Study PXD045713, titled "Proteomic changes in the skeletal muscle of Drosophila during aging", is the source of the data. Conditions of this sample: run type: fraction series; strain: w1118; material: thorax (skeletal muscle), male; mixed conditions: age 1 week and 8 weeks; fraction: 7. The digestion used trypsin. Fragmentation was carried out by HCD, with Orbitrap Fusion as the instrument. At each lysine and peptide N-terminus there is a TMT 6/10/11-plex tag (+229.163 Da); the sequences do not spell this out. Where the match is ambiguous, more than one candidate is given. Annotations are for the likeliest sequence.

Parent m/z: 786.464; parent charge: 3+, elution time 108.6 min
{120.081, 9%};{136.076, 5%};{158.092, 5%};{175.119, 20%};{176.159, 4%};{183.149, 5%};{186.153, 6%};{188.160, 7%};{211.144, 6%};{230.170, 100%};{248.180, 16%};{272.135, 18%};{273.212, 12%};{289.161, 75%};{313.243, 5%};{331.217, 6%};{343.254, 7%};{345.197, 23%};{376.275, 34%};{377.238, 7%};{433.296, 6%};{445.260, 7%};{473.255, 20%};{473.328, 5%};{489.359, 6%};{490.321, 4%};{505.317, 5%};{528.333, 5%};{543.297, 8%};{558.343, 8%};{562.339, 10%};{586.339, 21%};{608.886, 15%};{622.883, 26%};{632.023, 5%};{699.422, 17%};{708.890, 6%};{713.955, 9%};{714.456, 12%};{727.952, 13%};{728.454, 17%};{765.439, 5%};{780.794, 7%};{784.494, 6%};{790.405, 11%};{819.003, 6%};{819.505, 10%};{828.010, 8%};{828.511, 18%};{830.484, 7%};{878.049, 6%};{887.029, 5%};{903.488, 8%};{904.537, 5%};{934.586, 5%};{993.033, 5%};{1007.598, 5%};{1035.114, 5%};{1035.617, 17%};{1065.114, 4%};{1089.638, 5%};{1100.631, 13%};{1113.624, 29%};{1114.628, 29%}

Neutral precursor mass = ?
2356.370 Da, i.e. (m/z − 1.00728) × 3.

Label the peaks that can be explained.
{"175.119": "y1+ +R", "289.161": "y2+ +N", "790.405": "y7+", "903.488": "y8+ +I", "1113.624": "y10+ +PI", "345.197": "b1+ +D", "473.255": "b2+ +Q", "586.339": "b3+ +L", "699.422": "b4+ +L", "622.883": "b7++ +STK", "727.952": "b9++ +PI", "784.494": "b10++ +I", "828.010": "b11++ +S", "1035.114": "b15++", "158.092": "y1-NH3+", "272.135": "y2-NH3+", "819.003": "b11-H2O++", "445.260": "a2+", "558.343": "a3+", "780.794": "precursor-NH3+++", "183.149": "internal-PI-CO", "211.144": "internal-PI", "230.170": "tag ion", "728.454": "b9++ M+1", "819.505": "b11-H2O++ M+1", "1114.628": "y10+ M+1"}

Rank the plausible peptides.
DQLLSTKPIISVLSDNR
Confidence: 99%

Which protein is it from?
glutamyl aminopeptidase (CG32473-RC, C7LAE2), residues 92 to 108.